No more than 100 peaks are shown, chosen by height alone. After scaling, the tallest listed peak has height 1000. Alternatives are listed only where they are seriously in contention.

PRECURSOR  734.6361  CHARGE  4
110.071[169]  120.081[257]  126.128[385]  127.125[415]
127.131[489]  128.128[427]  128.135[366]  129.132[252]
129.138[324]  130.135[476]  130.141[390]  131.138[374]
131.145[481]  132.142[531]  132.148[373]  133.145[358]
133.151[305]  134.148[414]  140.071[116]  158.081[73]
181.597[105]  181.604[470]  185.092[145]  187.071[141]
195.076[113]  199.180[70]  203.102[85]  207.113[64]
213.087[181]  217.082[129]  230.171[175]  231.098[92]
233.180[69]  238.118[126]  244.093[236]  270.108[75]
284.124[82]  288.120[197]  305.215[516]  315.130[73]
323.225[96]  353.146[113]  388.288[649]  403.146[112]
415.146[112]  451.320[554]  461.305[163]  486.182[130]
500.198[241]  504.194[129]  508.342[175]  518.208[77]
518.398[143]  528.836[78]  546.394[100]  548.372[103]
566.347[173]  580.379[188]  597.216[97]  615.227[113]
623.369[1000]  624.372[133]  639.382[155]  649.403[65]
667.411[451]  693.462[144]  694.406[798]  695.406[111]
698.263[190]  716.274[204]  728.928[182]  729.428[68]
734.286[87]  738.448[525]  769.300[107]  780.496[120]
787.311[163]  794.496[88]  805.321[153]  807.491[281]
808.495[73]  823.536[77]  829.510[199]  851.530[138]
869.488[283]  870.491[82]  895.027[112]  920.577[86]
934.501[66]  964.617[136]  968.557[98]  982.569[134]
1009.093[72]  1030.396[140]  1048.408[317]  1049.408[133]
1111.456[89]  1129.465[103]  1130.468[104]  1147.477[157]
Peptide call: ETADTDTADQVMASFK[TMTpro]ILAGDK[TMTpro] (near certain, 99%)
Elemental formula: C114[13C]14H209N27[15N]4O44S
Theoretical neutral mass: 2934.5141 Da
Intensity explained: 70%
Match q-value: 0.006
Protein match: Alpha-actinin-1 (Actn1, Q7TPR4)
Precursor neutral mass: 2934.515 Da
Peak annotations:
  120.08 imm F
  126.13 reporter
  127.13 reporter
  127.13 reporter
  128.13 reporter
  128.14 reporter
  129.13 reporter
  129.14 reporter
  130.14 reporter
  130.14 reporter
  131.14 reporter
  131.15 reporter
  132.14 reporter
  132.15 reporter
  133.15 reporter
  133.15 reporter
  134.15 reporter
  203.10 a2
  213.09 b2-18
  231.10 b2
  244.09 int(AGD)
  270.11 int(TAD-18)
  284.12 b3-18
  288.12 int(TAD)
  305.22 whole tag
  315.13 int(ADQ)
  403.15 int(ADTD)
  451.32 y1
  500.20 b5-18
  518.21 b5
  566.35 y2
  615.23 b6-18
  623.37 y3
  624.37 y3 13C
  649.40 int(SFK[TMTpro]-18)
  667.41 int(SFK[TMTpro])
  693.46 int(FK[TMTpro]I)
  694.41 y4
  695.41 y4 13C
  716.27 b7-18
  738.45 int(ASFK[TMTpro])
  780.50 int(SFK[TMTpro]I)
  787.31 b8-18
  805.32 b8
  807.49 y5
  808.50 y5 13C
  829.51 y10(2+)
  895.03 y11(2+)
  920.58 y6
  1030.40 b10-18
  1048.41 b10
  1049.41 b10 13C
  1129.47 b11-18
  1130.47 b11-18 13C
  1147.48 b11

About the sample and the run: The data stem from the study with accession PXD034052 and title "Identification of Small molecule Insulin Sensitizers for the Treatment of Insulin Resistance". The material is from Mus musculus. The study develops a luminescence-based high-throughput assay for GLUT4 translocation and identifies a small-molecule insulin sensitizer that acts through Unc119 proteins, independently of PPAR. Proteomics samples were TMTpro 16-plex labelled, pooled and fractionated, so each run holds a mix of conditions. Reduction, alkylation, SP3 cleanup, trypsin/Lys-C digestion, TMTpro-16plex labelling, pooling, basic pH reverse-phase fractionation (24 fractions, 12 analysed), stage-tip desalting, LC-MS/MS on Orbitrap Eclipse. Recorded for this sample: multiplex: pooled TMTpro-16plex channels of mixed experimental conditions. The sample was digested using trypsin. How were the spectra acquired? On Orbitrap Eclipse, using HCD.